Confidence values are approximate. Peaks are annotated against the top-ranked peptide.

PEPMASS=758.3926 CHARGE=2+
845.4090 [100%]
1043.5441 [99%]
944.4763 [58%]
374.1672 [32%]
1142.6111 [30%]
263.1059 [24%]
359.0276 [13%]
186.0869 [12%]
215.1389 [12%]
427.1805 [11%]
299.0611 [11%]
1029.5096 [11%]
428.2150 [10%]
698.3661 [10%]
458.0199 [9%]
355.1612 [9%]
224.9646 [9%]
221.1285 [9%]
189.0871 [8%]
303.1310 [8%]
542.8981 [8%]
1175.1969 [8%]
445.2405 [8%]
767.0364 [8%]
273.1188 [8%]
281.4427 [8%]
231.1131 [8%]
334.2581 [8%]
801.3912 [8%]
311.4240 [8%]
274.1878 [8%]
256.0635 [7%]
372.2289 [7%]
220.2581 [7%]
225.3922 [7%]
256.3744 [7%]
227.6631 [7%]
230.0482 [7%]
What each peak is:
| m/z | ion |
|---|---|
| 186.0869 | NA internal |
| 189.0871 | b2+ |
| 273.1188 | SNA internal |
| 303.1310 | b3+ |
| 374.1672 | b4+ |
| 845.4090 | y7+ |
| 944.4763 | y8+ |
| 1043.5441 | y9+ |
| 1142.6111 | y10+ |
Peptide: TSNAVVVPMQAGWR [very likely, 90%]
Modified residues: none | Calculated mass: 1514.7664 Da | Explained intensity: 57% | Protein match: mannose-1-phosphate guanylyltransferase (CT0309, Q8KFL7) | Residues: 257-270 | Measured neutral mass: 1514.771 Da | Residues the ladder does not order: T1-S2, P8-R14

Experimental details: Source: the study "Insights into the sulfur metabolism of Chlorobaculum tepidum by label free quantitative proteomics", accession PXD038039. This one is from Chlorobaculum tepidum TLS. The sample: material: whole cell lysate; time: 40 hours post incubation. enzyme=trypsin. Precursors were fragmented using HCD.